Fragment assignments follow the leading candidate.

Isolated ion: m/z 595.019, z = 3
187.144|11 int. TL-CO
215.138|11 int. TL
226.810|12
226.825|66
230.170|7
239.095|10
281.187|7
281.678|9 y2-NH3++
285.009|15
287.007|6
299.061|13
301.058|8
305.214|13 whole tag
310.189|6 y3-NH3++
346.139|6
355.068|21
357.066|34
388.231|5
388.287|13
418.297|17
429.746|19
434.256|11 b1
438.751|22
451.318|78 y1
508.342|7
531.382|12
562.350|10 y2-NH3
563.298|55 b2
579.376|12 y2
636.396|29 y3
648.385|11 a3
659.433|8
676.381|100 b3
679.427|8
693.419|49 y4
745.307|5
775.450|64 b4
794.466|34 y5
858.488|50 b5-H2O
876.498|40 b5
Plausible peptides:
1. [TMTpro]-EELVTLTGGQK[TMTpro] [very high, 99%]
Modified residues: a TMTpro tag on the N-terminus and a TMTpro tag on K11 | Chemical formula: C66[13C]14H137N15[15N]4O25 | Monoisotopic mass: 1782.0384 Da | Intensity explained: 65% | Bonds covered: 10 of 10 | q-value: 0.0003

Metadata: Digestion: trypsin. Measured on Orbitrap Fusion Lumos.